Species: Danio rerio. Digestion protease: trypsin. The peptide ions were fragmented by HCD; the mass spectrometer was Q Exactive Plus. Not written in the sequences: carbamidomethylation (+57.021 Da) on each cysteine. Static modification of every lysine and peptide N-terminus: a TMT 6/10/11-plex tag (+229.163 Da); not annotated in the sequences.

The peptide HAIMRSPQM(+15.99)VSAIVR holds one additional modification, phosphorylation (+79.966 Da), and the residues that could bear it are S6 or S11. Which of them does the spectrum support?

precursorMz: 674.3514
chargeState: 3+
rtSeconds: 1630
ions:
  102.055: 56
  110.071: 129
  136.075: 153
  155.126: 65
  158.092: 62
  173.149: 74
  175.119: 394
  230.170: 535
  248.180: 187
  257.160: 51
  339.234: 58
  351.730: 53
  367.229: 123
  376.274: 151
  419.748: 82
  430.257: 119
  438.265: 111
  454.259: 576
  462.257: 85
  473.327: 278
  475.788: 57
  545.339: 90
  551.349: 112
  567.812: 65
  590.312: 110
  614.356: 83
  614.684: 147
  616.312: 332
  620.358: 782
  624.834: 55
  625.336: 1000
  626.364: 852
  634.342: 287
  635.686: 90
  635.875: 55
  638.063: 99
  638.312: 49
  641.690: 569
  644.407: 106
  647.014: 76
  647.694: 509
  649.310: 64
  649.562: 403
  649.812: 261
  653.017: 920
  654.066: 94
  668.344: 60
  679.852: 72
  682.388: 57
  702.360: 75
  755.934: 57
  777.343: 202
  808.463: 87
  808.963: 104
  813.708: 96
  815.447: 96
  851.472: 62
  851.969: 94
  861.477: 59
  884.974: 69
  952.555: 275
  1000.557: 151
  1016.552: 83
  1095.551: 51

y5 at 545.339, y6 at 644.407 and y9 at 1016.552 can be explained by S6 but not by S11. The modification is assigned to S6: HAIMRS(+79.97)PQM(+15.99)VSAIVR.

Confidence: firm
Identified fragments:
m/z 175.119: y1
m/z 545.339: y5
m/z 644.407: y6
m/z 1016.552: y9
m/z 367.229: b1
m/z 438.265: b2
m/z 551.349: b3
m/z 682.388: b4
m/z 419.748: b5++
m/z 158.092: y1-NH3
m/z 257.160: y2-NH3
m/z 952.555: y9-CH4SO
m/z 454.259: b6-H3PO4++
m/z 339.234: a1
m/z 641.690: prec-H3PO4+++
m/z 653.017: prec-CH4SO+++
m/z 668.344: prec-H2O+++
m/z 110.071: immonium H
m/z 230.170: cleaved tag